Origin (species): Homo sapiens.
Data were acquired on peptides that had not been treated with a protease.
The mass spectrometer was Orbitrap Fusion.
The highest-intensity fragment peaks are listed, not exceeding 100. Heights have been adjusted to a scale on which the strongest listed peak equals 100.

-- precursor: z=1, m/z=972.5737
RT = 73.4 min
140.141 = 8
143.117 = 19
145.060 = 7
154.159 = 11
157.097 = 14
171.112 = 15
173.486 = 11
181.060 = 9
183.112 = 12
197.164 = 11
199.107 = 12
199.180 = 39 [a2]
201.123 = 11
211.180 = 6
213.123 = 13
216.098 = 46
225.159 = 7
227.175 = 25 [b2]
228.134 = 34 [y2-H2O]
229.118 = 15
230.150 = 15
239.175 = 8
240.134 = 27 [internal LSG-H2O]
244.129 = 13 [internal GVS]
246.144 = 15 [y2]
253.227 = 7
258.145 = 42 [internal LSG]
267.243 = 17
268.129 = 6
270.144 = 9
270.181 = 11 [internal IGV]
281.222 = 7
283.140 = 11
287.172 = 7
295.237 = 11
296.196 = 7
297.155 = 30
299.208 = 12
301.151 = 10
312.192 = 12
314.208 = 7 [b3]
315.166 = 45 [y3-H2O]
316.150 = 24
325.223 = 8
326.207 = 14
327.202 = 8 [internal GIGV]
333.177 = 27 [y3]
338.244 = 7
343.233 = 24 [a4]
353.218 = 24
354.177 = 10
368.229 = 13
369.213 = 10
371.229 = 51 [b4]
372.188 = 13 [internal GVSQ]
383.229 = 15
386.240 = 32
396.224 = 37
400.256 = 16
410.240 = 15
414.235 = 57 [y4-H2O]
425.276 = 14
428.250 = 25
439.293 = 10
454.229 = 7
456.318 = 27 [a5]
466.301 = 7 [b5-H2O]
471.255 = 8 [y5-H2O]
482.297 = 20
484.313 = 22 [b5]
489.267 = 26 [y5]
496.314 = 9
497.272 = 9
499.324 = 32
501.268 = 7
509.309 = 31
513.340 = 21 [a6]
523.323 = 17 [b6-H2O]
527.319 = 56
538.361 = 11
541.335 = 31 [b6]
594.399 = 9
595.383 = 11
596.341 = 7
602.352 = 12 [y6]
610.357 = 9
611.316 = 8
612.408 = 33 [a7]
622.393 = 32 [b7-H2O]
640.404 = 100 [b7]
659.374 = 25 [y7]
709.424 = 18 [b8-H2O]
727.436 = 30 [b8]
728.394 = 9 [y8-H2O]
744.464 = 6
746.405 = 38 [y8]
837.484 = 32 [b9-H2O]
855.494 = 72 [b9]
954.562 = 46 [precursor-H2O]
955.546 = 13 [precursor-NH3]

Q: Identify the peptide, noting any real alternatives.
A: ILSGIGVSQV [99%]

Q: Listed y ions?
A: y2, y3, y5, y6, y7 and y8.

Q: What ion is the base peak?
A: m/z 640.404, ion b7, the first 7 residues (ILSGIGV), charge 1+.

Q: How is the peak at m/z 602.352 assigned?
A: m/z 602.352: y6, the last 6 residues (IGVSQV), charge 1+.